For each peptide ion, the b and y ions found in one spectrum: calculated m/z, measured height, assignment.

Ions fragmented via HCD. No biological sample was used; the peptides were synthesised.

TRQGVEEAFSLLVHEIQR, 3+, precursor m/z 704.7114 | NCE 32
1430.764, 4 "b13"
1218.611, 8 "b11"
1105.527, 11 "b10"
1094.632, 5 "y9"
1018.495, 4 "b9"
905.478, 6 "b16^2"
894.516, 17 "y7"
871.427, 16 "b8"
800.390, 10 "b7"
784.415, 4 "b14^2"
781.432, 31 "y6"
682.363, 100 "y5"
671.347, 7 "b6"
621.354, 5 "y10^2"
609.809, 4 "b11^2"
553.267, 11 "b10^2"
547.819, 3 "y9^2"
545.304, 17 "y4"
542.305, 3 "b5"
509.751, 5 "b9^2"
504.303, 4 "y8^2"
447.761, 4 "y7^2"
436.217, 8 "b8^2"
416.262, 7 "y3"
400.698, 4 "b7^2"
391.219, 7 "y6^2"
341.685, 21 "y5^2"
303.178, 4 "y2"
175.119, 25 "y1"

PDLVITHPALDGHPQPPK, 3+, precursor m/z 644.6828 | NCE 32
1293.670, 5 "y12"
1229.652, 4 "b12"
1156.611, 57 "y11"
1059.558, 7 "y10"
988.521, 7 "y9"
875.437, 6 "y8"
803.939, 23 "y15^2"
796.415, 4 "b15^2"
776.430, 6 "b7"
760.410, 4 "y7"
754.404, 22 "y14^2"
697.862, 7 "y13^2"
683.859, 5 "b13^2"
647.339, 11 "y12^2"
578.809, 28 "y11^2"
566.330, 22 "y5"
425.239, 20 "b4"
352.198, 6 "y6^2"
341.218, 100 "y3"
326.171, 41 "b3"
244.166, 26 "y2"
213.087, 65 "b2"
147.113, 15 "y1"

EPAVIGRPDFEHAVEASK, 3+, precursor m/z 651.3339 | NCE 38
1229.580, 7 "y11"
1211.605, 8 "b11"
1082.563, 6 "b10"
1017.500, 13 "y9"
863.450, 23 "y16^2"
827.931, 14 "y15^2"
824.410, 31 "b15^2"
778.397, 53 "y14^2"
741.389, 30 "y7"
721.855, 52 "y13^2"
710.354, 7 "b13^2"
604.330, 70 "y6"
533.293, 58 "y5"
509.254, 5 "y9^2"
434.225, 78 "y4"
371.198, 37 "y7^2"
305.182, 89 "y3"
298.140, 7 "b3"
234.145, 100 "y2"
227.103, 7 "b2"
147.113, 87 "y1"

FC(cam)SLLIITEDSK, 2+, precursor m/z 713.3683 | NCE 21
1279.624, 2 "b11"
1278.661, 3 "y11"
1192.592, 3 "b10"
1118.630, 100 "y10"
1077.565, 2 "b9"
1031.598, 18 "y9"
948.522, 3 "b8"
918.514, 56 "y8"
847.475, 15 "b7"
805.430, 72 "y7"
734.391, 32 "b6"
692.346, 69 "y6"
639.834, 13 "y11^2"
621.307, 33 "b5"
579.262, 39 "y5"
559.819, 1 "y10^2"
508.222, 18 "b4"
478.214, 11 "y4"
395.138, 20 "b3"
349.172, 7 "y3"
308.106, 79 "b2"
234.145, 7 "y2"
147.113, 2 "y1"

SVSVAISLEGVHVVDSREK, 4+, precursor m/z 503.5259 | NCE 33
969.511, 12 "y8"
832.452, 14 "y7"
819.944, 50 "y15^2"
790.420, 7 "b16^2"
784.426, 27 "y14^2"
733.384, 26 "y6"
727.884, 100 "y13^2"
684.367, 30 "y12^2"
634.315, 10 "y5"
627.826, 33 "y11^2"
579.316, 9 "b17^3"
563.304, 27 "y10^2"
519.289, 32 "y4"
485.259, 8 "y8^2"
444.245, 8 "b5"
260.148, 12 "y4^2"
187.108, 64 "b2"
147.113, 21 "y1"